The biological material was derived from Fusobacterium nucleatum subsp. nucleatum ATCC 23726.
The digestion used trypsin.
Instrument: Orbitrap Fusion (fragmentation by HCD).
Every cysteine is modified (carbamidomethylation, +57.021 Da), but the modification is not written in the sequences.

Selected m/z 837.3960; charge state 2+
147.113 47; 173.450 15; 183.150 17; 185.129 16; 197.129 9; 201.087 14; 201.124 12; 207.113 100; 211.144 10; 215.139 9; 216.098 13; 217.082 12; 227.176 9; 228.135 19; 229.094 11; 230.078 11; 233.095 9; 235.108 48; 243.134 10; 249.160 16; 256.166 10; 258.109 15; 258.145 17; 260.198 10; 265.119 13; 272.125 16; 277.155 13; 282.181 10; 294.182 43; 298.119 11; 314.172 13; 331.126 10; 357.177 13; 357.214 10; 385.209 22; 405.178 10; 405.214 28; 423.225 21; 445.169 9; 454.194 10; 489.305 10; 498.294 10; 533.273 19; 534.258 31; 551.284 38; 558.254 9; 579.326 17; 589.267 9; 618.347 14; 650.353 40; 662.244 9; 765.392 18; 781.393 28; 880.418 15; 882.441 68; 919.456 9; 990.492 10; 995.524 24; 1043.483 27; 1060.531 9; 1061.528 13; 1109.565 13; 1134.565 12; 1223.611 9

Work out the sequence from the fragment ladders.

At charge 2+, a precursor m/z of 837.3960 gives a neutral mass of 1672.777 Da.

For the y series, read from the C-terminus and start from water plus a proton (19.018):
y1 147.113: +128.095 = K
y2 294.182: +147.069 = F
y3 423.225: +129.043 = E
y4 551.284: +128.059 = Q
y5 650.353: +99.069 = V
y6 781.393: +131.040 = M
y7 882.441: +101.048 = T
y8 995.524: +113.083 = L/I
y9 1109.565: +114.041 = N
y10 1223.611: +114.046 = N
From the end of the y ladder to the whole peptide (MH+): 450.17 = a stretch of undetermined residues

Partial sequence: {450.17}NNLTMVQEFK. Any L could be I.

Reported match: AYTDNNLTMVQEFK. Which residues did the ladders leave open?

450.17: AYTD, 450.175 by calculation
Whole peptide: calculated 1672.777 Da, measured 1672.777.

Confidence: 99%
Matched peaks: 207.113 [a2]; 882.441 [y7]; 235.108 [b2]; 147.113 [y1]; 294.182 [y2]; 650.353 [y5]; 551.284 [y4]; 534.258 [y4-NH3]; 405.214 [y3-H2O]; 781.393 [y6]; 995.524 [y8]; 423.225 [y3]; 533.273 [y4-H2O]; 228.135 [internal NL]; 258.109 [internal QE]; 277.155 [y2-NH3]; 357.177 [internal VQE]; 265.119 [internal YT]; 1109.565 [y9]; 217.082 [internal TD]; 230.078 [internal DN]; 229.094 [internal NN]; 331.126 [internal TDN]; 405.178 [internal QEF]; 1223.611 [y10]; 215.139 [internal LT]; 233.095 [internal TM]; 662.244 [b6-NH3]; 445.169 [internal TDNN]; 197.129 [internal LT-H2O]